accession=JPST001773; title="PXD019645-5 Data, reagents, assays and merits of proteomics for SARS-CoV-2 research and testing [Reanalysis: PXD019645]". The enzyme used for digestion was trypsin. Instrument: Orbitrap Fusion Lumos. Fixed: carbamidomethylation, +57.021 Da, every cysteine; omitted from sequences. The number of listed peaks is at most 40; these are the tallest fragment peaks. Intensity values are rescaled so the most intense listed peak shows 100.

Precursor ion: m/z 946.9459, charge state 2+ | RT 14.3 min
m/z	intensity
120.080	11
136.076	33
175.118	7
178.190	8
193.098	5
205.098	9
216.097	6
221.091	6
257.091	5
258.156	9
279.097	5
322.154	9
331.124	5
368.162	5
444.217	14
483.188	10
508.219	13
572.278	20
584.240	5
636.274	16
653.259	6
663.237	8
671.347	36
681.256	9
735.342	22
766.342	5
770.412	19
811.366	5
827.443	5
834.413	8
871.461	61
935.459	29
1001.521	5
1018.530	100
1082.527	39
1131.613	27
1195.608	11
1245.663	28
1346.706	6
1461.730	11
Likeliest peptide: FGYDTNLFTVVQGEM[Oxidation]R [0.99]
Modifications: oxidation on M15; Chemical formula: C84H125N21O27S; Calculated monoisotopic mass: 1891.8774 Da; Explained intensity: 90%; Backbone bonds with an ion: 13 of 15; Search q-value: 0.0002; Order taken from the database: F1-G2, G13-E14
Peak identities:
1018.530	y9-CH4SO
871.461	y8-CH4SO
1082.527	y9
671.347	y6-CH4SO
136.076	Y immonium
935.459	y8
1245.663	y11-CH4SO
1131.613	y10-CH4SO
735.342	y6
572.278	y5-CH4SO
770.412	y7-CH4SO
636.274	y5
444.217	y4-CH4SO
508.219	y4
1195.608	y10
120.080	F immonium
1461.730	y13-CH4SO
483.188	b4
205.098	b2
258.156	y2-CH4SO
681.256	b6-NH3
322.154	y2
834.413	y7
175.118	y1
1346.706	y12-CH4SO
331.124	DTN internal
584.240	b5
811.366	b7
368.162	b3